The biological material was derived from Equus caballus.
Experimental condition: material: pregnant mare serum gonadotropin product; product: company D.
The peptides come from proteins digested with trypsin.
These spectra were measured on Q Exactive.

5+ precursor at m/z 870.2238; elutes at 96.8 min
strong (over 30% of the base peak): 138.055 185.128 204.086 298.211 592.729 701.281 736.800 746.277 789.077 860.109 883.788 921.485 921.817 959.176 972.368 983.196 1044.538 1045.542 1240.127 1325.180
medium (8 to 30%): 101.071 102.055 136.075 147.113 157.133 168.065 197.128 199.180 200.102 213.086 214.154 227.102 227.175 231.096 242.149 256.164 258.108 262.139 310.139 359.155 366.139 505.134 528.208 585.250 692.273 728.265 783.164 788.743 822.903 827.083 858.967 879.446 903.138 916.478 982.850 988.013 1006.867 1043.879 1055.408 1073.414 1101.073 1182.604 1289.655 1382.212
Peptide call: QLNC(cam)DDPETEQAALLAVDYINSHIHQGYKH(cam)VLNQIDK, 10%; else QLNC(cam)DDPETEQAALLAVDYINSH(cam)IHQGYKHVLNQIDK, 10%; else QLNC(cam)DDPETEQAALLAVDYINSHIH(cam)QGYKHVLNQIDK, 10%
Too few site-determining ions to place the modification firmly.
Measured neutral mass: 4346.083 Da
Labelled peaks under the best match: 147.113 = y1 | 262.139 = y2 | 1044.538 = y17++ | 1101.073 = y18++ | 1182.604 = y19++ | 788.743 = y19+++ | 1240.127 = y20++ | 827.083 = y20+++ | 1289.655 = y21++ | 860.109 = y21+++ | 1325.180 = y22++ | 883.788 = y22+++ | 921.485 = y23+++ | 959.176 = y24+++ | 982.850 = y25+++ | 242.149 = b2 | 746.277 = b6 | 972.368 = b8 | 1073.414 = b9 | 728.265 = b6-H2O | 1055.408 = b9-H2O | 101.071 = a1 | 214.154 = a2 | 157.133 = AL-CO internal | 185.128 = AL internal | 199.180 = LL-CO internal | 200.102 = QA internal | 213.086 = DP internal | 227.102 = PE internal | 227.175 = LL internal | 231.096 = ET internal | 256.164 = AAL internal | 258.108 = EQ internal | 298.211 = ALL internal | 359.155 = TEQ internal | 505.134 = NC(cam)DD internal | 585.250 = PETEQ internal | 102.055 = immonium E | 136.075 = immonium Y | 789.077 = y19+++ 13C | 921.817 = y23+++ 13C